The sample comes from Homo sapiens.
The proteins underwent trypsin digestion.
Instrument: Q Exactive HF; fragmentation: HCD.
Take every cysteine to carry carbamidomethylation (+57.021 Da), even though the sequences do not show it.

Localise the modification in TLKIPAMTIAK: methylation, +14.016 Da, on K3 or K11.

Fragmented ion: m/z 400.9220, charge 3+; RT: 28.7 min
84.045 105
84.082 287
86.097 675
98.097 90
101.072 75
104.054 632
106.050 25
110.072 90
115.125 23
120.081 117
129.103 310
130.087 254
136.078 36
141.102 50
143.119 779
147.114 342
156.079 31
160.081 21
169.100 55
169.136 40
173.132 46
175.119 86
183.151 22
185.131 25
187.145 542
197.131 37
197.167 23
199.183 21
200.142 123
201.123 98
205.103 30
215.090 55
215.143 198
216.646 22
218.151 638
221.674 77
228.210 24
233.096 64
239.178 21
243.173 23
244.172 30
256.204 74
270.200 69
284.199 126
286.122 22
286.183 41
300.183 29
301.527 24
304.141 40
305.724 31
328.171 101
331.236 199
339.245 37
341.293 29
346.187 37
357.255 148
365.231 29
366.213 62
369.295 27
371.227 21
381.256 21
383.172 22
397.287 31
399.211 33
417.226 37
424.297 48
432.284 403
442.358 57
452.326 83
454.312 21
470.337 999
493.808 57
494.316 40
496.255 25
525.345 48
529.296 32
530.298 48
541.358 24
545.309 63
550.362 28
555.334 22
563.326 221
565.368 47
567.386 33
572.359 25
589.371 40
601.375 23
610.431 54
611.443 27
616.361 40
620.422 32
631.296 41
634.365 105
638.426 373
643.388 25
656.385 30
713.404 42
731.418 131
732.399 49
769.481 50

K3, not K11, is consistent with y2+ at 218.151, y4+ at 432.284 and b4+ at 470.337. The site is K3: TLK(me)IPAMTIAK.

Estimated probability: 90%
Assignments:
84.08	K-NH3 immonium
86.10	L/I immonium
104.05	M immonium
129.10	y1-H2O+
130.09	y1-NH3+
147.11	y1+
185.13	IA internal
187.15	a2+
197.13	b2-H2O+
200.14	y2-H2O+
201.12	y2-NH3+
205.10	MT-CO internal
215.14	b2+
216.65	y4++
218.15	y2+
228.21	LK(me)-CO internal
233.10	MT internal
256.20	LK(me) internal
284.20	b5++
331.24	y3+
339.25	b3-H2O+
357.26	b3+
366.21	y7++
424.30	K(me)IPA internal
432.28	y4+
452.33	b4-H2O+
470.34	b4+
493.81	y9++
545.31	y5-H2O+
550.36	b5-NH3+
563.33	y5+
567.39	b5+
610.43	a6+
620.42	b6-H2O+
634.37	y6+
638.43	b6+
713.40	y7-H2O+
731.42	y7+